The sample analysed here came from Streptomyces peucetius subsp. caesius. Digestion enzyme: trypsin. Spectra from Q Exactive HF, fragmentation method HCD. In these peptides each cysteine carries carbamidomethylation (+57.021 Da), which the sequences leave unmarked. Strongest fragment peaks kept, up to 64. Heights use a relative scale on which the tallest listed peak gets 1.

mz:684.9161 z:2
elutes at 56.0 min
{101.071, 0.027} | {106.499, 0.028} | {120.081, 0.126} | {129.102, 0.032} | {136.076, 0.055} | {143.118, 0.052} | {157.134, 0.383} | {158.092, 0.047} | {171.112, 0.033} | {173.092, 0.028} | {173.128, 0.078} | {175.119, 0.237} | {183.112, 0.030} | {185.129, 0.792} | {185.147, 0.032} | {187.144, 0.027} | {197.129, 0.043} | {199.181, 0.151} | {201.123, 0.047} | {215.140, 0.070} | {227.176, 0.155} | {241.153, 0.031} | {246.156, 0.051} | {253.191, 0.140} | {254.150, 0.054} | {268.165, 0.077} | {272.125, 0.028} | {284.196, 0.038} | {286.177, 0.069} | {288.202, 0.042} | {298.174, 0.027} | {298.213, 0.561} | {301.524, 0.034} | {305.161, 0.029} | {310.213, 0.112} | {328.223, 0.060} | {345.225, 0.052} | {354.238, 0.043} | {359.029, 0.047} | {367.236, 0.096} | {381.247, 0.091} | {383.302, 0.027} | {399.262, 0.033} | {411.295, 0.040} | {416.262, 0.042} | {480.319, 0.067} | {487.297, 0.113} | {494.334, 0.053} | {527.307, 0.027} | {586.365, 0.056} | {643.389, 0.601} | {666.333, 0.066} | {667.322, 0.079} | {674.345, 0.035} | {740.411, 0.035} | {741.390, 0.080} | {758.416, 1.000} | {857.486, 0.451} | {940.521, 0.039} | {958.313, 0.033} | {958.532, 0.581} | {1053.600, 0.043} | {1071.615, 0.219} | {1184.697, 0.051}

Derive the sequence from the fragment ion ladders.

Taking the precursor at m/z 684.9161 with its charge of 2+, we get a neutral mass of 1367.818 Da.

y series, C-terminal residue first, counted from water plus a proton (19.018):
y1 175.119: +156.101 = R
y2 288.202: +113.083 = L/I
y3 345.225: +57.023 = G
y4 416.262: +71.037 = A
y5 487.297: +71.035 = A
y6 586.365: +99.068 = V
y7 643.389: +57.024 = G
y8 758.416: +115.027 = a gap consistent with D
y9 857.486: +99.070 = V
y10 958.532: +101.046 = T
y11 1071.615: +113.083 = L/I
y12 1184.697: +113.082 = L/I
Remaining mass between the last y ion and MH+: 184.13 = a gap, perhaps A + L/I

b series, N-terminal residue first, counted from a proton (1.007):
b2 185.129: +184.122 = a gap, perhaps A + L/I
b3 298.213: +113.084 = L/I
b4 411.295: +113.082 = L/I

So far the sequence reads (184.122 Da)LLTV(115.027 Da)GVAAGLR, with masses in place of the unread parts. Read L as L or I.

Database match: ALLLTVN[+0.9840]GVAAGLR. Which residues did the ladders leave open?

The gap of 184.122 is AL, calculated 184.121.
The gap of 115.027 is N[+0.9840], calculated 115.027.
Whole peptide: calculated 1367.814 Da, measured 1367.818.

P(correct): 99%
Labelled peaks: 758.416 [y8], 185.129 [b2], 643.389 [y7], 958.532 [y10], 298.213 [b3], 857.486 [y9], 157.134 [a2], 175.119 [y1], 1071.615 [y11], 227.176 [internal-LL], 199.181 [internal-LL-CO], 487.297 [y5], 310.213 [internal-LLT-H2O], 741.390 [y8-NH3], 173.128 [internal-TV-CO], 215.140 [internal-LT], 328.223 [internal-LLT], 586.365 [y6], 494.334 [b5-H2O], 143.118 [internal-VA-CO], 345.225 [y3], 1184.697 [y12], 158.092 [y1-NH3], 201.123 [internal-TV], 197.129 [internal-LT-H2O], 1053.600 [y11-H2O], 288.202 [y2], 416.262 [y4], 411.295 [b4], 940.521 [y10-H2O], 171.112 [internal-VA], 183.112 [internal-TV-H2O], 272.125 [internal-VN[+0.9840]G], 383.302 [a4], 527.307 [y11-H2O++], 187.144 [internal-LT-CO]